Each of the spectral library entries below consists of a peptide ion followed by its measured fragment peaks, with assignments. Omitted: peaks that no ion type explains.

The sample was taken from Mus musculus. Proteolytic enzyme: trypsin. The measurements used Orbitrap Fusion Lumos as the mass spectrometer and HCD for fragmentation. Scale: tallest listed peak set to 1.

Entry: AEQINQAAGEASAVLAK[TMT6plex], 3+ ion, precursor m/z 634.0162
141.066 ... 0.02 (internal AS-H2O)
159.076 ... 0.04 (internal AS)
173.092 ... 0.07 (a2)
183.076 ... 0.02 (b2-H2O)
187.071 ... 0.08 (internal GE)
201.087 ... 0.09 (b2)
212.103 ... 0.03 (internal ASA-H2O)
230.114 ... 0.02 (internal ASA)
230.170 ... 0.14 (intact tag)
240.097 ... 0.03 (internal EQ-H2O)
242.149 ... 0.02 (internal QI)
243.108 ... 0.06 (internal NQ)
258.108 ... 0.07 (internal EQ)
301.150 ... 0.02 (a3)
311.135 ... 0.03 (b3-H2O)
314.146 ... 0.05 (internal NQA)
329.145 ... 0.23 (b3)
356.193 ... 0.04 (internal QIN)
376.276 ... 0.56 (y1)
385.183 ... 0.04 (internal NQAA)
414.234 ... 0.03 (a4)
442.229 ... 0.04 (b4)
447.313 ... 1.00 (y2)
538.261 ... 0.03 (b5-H2O)
556.272 ... 0.03 (b5)
560.397 ... 0.68 (y3)
659.465 ... 0.22 (y4)
666.320 ... 0.02 (b6-H2O)
667.306 ... 0.03 (b6-NH3)
684.330 ... 0.07 (b6)
730.503 ... 0.04 (y5)
738.341 ... 0.05 (b7-NH3)
755.367 ... 0.07 (b7)
809.380 ... 0.03 (b8-NH3)
817.533 ... 0.06 (y6)
826.402 ... 0.04 (b8)
883.425 ... 0.04 (b9)
1012.468 ... 0.04 (b10)
1013.471 ... 0.05 (b10 iso1)
Chance of being right: 99%